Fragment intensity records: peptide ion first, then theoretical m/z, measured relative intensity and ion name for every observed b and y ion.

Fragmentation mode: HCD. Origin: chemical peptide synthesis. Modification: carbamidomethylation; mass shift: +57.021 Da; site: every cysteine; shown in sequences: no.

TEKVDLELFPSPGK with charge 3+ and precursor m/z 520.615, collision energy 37
mz:928.499 ab:9.0 <b8>
mz:874.467 ab:1.0 <y8>
mz:815.415 ab:18.0 <b7>
mz:745.424 ab:5.0 <y7>
mz:686.372 ab:9.0 <b6>
mz:632.340 ab:16.0 <y6>
mz:601.327 ab:2.0 <y11^2+>
mz:573.288 ab:10.0 <b5>
mz:485.272 ab:55.0 <y5>
mz:458.261 ab:5.0 <b4>
mz:408.211 ab:2.0 <b7^2+>
mz:388.219 ab:21.0 <y4>
mz:359.193 ab:3.0 <b3>
mz:316.674 ab:2.0 <y6^2+>
mz:301.187 ab:100.0 <y3>
mz:243.140 ab:15.0 <y5^2+>
mz:231.098 ab:4.0 <b2>
mz:204.134 ab:13.0 <y2>
mz:147.113 ab:10.0 <y1>

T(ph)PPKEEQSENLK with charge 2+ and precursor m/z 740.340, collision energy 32
mz:1298.659 ab:2.0 <y11>
mz:1201.606 ab:42.0 <y10>
mz:1104.553 ab:34.0 <y9>
mz:976.458 ab:25.0 <y8>
mz:847.416 ab:12.0 <y7>
mz:718.373 ab:8.0 <y6>
mz:649.833 ab:100.0 <y11^2+>
mz:601.307 ab:20.0 <y10^2+>
mz:590.314 ab:6.0 <y5>
mz:552.780 ab:3.0 <y9^2+>
mz:503.282 ab:2.0 <y4>
mz:374.240 ab:10.0 <y3>
mz:260.197 ab:9.0 <y2>
mz:147.113 ab:12.0 <y1>

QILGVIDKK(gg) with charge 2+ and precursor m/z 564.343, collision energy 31
mz:999.620 ab:5.0 <y8>
mz:886.536 ab:100.0 <y7>
mz:867.530 ab:2.0 <b8>
mz:773.452 ab:97.0 <y6>
mz:716.430 ab:26.0 <y5>
mz:617.362 ab:82.0 <y4>
mz:511.324 ab:2.0 <b5>
mz:504.278 ab:51.0 <y3>
mz:443.771 ab:3.0 <y7^2+>
mz:412.255 ab:4.0 <b4>
mz:389.251 ab:42.0 <y2>
mz:358.719 ab:3.0 <y5^2+>
mz:355.234 ab:8.0 <b3>
mz:261.156 ab:20.0 <y1>
mz:242.150 ab:38.0 <b2>

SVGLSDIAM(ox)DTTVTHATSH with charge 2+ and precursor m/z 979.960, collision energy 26
mz:1602.706 ab:18.0 <y15>
mz:1515.674 ab:11.0 <y14>
mz:1400.647 ab:18.0 <y13>
mz:1287.563 ab:83.0 <y12>
mz:1216.526 ab:38.0 <y11>
mz:1069.491 ab:39.0 <y10>
mz:1005.456 ab:7.0 <b10>
mz:954.464 ab:32.0 <y9>
mz:936.444 ab:6.0 <y18^2+>
mz:890.429 ab:8.0 <b9>
mz:886.910 ab:85.0 <y17^2+>
mz:858.909 ab:10.0 <b17^2+>
mz:858.399 ab:15.0 <y16^2+>
mz:853.416 ab:20.0 <y8>
mz:801.857 ab:48.0 <y15^2+>
mz:758.341 ab:11.0 <y14^2+>
mz:752.369 ab:18.0 <y7>
mz:743.393 ab:13.0 <b8>
mz:700.827 ab:7.0 <y13^2+>
mz:672.356 ab:16.0 <b7>
mz:653.300 ab:66.0 <y6>
mz:559.272 ab:33.0 <b6>
mz:552.253 ab:25.0 <y5>
mz:444.245 ab:5.0 <b5>
mz:415.194 ab:20.0 <y4>
mz:357.213 ab:22.0 <b4>
mz:344.156 ab:16.0 <y3>
mz:244.129 ab:44.0 <b3>
mz:243.109 ab:22.0 <y2>
mz:187.108 ab:11.0 <b2>
mz:156.077 ab:100.0 <y1>

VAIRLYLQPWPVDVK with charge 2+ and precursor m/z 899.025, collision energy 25
mz:1650.937 ab:7.0 <b14>
mz:1551.868 ab:51.0 <b13>
mz:1436.841 ab:7.0 <b12>
mz:1240.720 ab:74.0 <b10>
mz:1081.604 ab:3.0 <y9>
mz:1054.641 ab:3.0 <b9>
mz:968.520 ab:6.0 <y8>
mz:957.588 ab:76.0 <b8>
mz:840.461 ab:46.0 <y7>
mz:829.529 ab:22.0 <b7>
mz:825.972 ab:9.0 <b14^2+>
mz:813.972 ab:2.0 <y13^2+>
mz:776.438 ab:9.0 <b13^2+>
mz:743.409 ab:2.0 <y6>
mz:718.924 ab:2.0 <b12^2+>
mz:716.445 ab:8.0 <b6>
mz:669.390 ab:6.0 <b11^2+>
mz:620.864 ab:6.0 <b10^2+>
mz:557.329 ab:75.0 <y5>
mz:553.382 ab:2.0 <b5>
mz:440.298 ab:6.0 <b4>
mz:361.208 ab:21.0 <y3>
mz:246.181 ab:100.0 <y2>
mz:147.113 ab:17.0 <y1>

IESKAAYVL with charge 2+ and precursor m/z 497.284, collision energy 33
mz:880.477 ab:14.0 <y8>
mz:862.467 ab:21.0 <b8>
mz:763.398 ab:100.0 <b7>
mz:751.435 ab:30.0 <y7>
mz:664.403 ab:4.0 <y6>
mz:600.335 ab:33.0 <b6>
mz:529.298 ab:13.0 <b5>
mz:458.261 ab:6.0 <b4>
mz:394.234 ab:1.0 <y3>
mz:382.203 ab:6.0 <b7^2+>
mz:330.166 ab:4.0 <b3>
mz:243.134 ab:51.0 <b2>
mz:231.170 ab:34.0 <y2>
mz:132.102 ab:99.0 <y1>